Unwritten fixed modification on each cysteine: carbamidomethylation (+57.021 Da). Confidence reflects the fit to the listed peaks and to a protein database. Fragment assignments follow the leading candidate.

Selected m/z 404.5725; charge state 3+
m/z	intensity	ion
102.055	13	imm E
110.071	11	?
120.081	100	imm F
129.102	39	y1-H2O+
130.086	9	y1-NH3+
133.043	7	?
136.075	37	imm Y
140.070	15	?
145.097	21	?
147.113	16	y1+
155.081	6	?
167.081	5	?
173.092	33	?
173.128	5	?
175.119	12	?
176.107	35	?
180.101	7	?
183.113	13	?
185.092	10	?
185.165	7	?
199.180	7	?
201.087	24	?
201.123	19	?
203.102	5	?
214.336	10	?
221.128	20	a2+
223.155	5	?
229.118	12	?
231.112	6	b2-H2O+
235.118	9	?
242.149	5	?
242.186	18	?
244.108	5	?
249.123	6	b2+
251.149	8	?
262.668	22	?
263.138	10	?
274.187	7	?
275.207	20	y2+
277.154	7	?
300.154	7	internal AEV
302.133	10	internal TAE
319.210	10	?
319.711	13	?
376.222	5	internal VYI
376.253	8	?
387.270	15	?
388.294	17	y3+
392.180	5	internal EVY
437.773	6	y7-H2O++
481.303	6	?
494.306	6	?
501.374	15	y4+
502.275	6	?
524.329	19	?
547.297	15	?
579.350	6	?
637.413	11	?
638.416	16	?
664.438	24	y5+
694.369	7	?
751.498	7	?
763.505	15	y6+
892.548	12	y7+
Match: FTAEVYILKK
Reliability: very strong, 99%
Formula: C59H94N12O15
Explained intensity: 43%
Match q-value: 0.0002
Stretches of unproven order: F1-T2

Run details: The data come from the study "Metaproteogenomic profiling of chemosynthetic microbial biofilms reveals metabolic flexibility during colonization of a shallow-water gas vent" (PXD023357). The sample: organism: microbial mat metagenome (Epsilon- and Gammaproteobacteria); material: filamentous microbial biofilm; setting: shallow-water marine gas vent, about 3 m depth; extract: total protein, Laemmli buffer and urea, in-gel trypsin digest; method: label-free nanoLC-MS/MS, C18, Q Exactive HF, data-dependent acquisition. The sample was digested using trypsin.